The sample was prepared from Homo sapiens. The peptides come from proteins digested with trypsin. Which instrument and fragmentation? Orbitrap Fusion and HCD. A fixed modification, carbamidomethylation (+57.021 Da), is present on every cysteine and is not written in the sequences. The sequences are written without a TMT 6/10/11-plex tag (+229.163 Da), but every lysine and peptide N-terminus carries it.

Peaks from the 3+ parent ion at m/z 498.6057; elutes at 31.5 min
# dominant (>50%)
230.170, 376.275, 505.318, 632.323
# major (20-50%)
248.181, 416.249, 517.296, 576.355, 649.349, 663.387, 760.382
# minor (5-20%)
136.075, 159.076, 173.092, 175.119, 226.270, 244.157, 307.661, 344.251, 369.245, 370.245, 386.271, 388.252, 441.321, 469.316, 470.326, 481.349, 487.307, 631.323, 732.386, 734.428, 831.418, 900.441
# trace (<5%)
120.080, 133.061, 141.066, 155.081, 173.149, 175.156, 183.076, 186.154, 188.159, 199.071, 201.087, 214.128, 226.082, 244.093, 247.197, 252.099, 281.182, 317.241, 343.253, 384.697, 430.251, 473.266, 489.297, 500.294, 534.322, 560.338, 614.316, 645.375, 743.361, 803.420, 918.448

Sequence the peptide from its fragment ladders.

The precursor m/z of 498.6057 at charge 3+ translates to a neutral mass of 1492.795 Da.

y ladder, read from the C-terminal end, beginning with water plus a proton (19.018):
y1 376.275: +357.257 = K(+229.16)
y2 505.318: +129.043 = E
y3 576.355: +71.037 = A
y4 663.387: +87.032 = S
y5 734.428: +71.041 = A
Last y ion to whole peptide (MH+): 759.37 = an open gap

b series | from N-terminus | start H+ (1.007):
b1 416.249: +415.242 = W with the terminal +229.16
b2 517.296: +101.047 = T
b3 632.323: +115.027 = D
b4 760.382: +128.059 = Q
b5 831.418: +71.036 = A
b6 918.448: +87.030 = S
MH+ minus water minus the last b ion: 557.34 = an open gap

The peptide in the match is WTDQASAEK, at 1492.793 Da by calculation.

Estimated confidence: very high
Matched peaks:
mz,ion
376.275,y1
505.318,y2
576.355,y3
663.387,y4
734.428,y5
416.249,b1
517.296,b2
632.323,b3
760.382,b4
831.418,b5
918.448,b6
487.307,y2-H2O
244.157,y2-H2O(2+)
645.375,y4-H2O
614.316,b3-H2O
743.361,b4-NH3
900.441,b6-H2O
388.252,a1
489.297,a2
732.386,a4
803.420,a5
141.066,internal AS-H2O
159.076,internal AS
173.092,internal AE-CO
183.076,internal AE-H2O
201.087,internal AE
244.093,internal DQ
230.170,cleaved tag